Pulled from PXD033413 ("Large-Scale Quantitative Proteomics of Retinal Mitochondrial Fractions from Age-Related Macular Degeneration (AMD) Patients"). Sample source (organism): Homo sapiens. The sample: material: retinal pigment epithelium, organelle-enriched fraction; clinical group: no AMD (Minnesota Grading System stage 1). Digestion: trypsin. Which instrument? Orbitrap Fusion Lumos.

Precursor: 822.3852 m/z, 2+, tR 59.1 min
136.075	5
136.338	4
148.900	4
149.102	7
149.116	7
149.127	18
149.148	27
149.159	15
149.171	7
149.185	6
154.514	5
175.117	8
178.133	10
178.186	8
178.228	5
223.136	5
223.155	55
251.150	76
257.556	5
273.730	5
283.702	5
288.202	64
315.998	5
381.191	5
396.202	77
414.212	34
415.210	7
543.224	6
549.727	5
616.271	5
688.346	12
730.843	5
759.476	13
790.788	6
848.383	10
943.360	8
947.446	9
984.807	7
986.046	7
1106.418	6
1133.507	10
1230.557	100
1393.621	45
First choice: LHYQTYREM[+15.9949]C[+57.0215]VK (0.60)
Precursor neutral mass: 1642.756 Da
Fragment annotation: [(136.075, "Y immonium"), (223.155, "a2"), (251.150, "b2"), (396.202, "b3-H2O"), (414.212, "b3"), (1230.557, "y9"), (1393.621, "y10")]